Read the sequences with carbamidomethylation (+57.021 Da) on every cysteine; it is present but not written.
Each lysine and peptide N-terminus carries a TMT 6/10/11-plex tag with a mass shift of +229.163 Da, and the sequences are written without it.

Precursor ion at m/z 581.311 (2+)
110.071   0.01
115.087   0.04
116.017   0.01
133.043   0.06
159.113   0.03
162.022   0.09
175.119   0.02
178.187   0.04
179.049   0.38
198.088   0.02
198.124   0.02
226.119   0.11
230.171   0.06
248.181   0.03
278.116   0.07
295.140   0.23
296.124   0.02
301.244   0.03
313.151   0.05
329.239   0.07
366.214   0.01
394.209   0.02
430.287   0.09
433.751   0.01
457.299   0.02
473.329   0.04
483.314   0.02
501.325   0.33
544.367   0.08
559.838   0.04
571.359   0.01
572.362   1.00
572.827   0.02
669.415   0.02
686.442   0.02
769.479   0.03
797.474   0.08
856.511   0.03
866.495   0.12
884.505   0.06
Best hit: VTAAPQSVC
Certainty: confident, 99%
Elemental formula: C46[13C]4H85N12[15N]O16S; Intensity explained: 87%; Cleavages seen: 8 of 8; Taxon: Homo sapiens; Neutral mass: 1160.607 Da; Termini: one end was not made by the enzyme; Stretches of unproven order: none
Annotated peaks: 179.049 y1, 278.116 y2, 329.239 b1, 430.287 b2, 501.325 b3, 572.362 b4, 669.415 b5, 797.474 b6, 884.505 b7, 483.314 b3-H2O, 866.495 b7-H2O, 301.244 a1, 473.329 a3, 544.367 a4, 769.479 a6, 856.511 a7, 198.124 internal PQ-CO, 226.119 internal PQ, 295.140 internal PQS-H2O, 313.151 internal PQS, 133.043 imm. C(cam), 230.171 cleaved tag

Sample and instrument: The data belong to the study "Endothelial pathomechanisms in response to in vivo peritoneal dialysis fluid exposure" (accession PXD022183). The origin of the sample is Homo sapiens. The proteins underwent trypsin digestion. MS2 spectra: HCD, acquired on Q Exactive.